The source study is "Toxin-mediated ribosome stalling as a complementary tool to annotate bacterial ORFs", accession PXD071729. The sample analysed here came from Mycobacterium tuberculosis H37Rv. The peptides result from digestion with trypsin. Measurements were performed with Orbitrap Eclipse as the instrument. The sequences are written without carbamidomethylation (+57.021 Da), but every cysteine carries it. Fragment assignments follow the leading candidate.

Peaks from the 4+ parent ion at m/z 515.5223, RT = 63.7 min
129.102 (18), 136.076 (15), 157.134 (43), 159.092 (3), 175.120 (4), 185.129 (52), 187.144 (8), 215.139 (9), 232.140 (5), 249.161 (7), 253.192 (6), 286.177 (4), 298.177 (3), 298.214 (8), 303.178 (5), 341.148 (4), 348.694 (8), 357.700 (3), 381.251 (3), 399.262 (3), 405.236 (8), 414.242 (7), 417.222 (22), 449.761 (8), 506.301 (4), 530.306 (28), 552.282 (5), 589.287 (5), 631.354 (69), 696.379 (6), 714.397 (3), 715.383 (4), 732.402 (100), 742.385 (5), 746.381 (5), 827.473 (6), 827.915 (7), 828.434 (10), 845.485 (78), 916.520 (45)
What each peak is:
- y14++, 827.915
- y14+++, 552.282
- y1-H2O, 129.102
- a2, 249.161
- immonium Y, 136.076
- immonium W, 159.092
Call: YIKPGGEPIHDVEYWKK
Confidence: 0.50
Likely interfering peptide: IALTTLNAGR [z=2] - y1 175.120, b2 185.129, y2 232.140, b3 298.214, y3 303.178, b4 399.262, y4 417.222, y5 530.306, y6 631.354, y7 732.402, y8 845.485, y9 916.520